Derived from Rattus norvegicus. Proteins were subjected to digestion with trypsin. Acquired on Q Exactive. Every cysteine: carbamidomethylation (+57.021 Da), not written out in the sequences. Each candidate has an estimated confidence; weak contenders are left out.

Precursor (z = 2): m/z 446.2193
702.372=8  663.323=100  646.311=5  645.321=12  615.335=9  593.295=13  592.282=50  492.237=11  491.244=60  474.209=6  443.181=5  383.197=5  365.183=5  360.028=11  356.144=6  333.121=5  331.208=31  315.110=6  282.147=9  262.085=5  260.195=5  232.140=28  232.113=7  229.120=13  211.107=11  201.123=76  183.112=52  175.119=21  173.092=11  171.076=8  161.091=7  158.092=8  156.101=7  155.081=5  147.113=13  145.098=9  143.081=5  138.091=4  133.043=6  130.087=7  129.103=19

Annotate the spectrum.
{"y1 +R": 175.119, "y2 +G": 232.140, "y3 +V": 331.208, "y4 +C": 491.244, "y5 +T": 592.282, "y6 +A": 663.323, "b2 +EV": 229.120, "y1-17": 158.092, "y4-17": 474.209, "b2-18": 211.107, "b3-18": 282.147, "a2": 201.123, "int AT-28": 145.098, "int AT-18": 155.081, "int AT": 173.092, "int TC": 262.085, "int ATC-18": 315.110, "int ATC": 333.121, "imm C(cam)": 133.043}

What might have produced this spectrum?
EVATCVGR
Posterior probability: 0.99

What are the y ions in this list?
y1, y2, y3, y4, y5 and y6.

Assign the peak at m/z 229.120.
At m/z 229.120: b2, corresponding to the first 2 residues (EV), charge 1+.

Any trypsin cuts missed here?
No site was missed.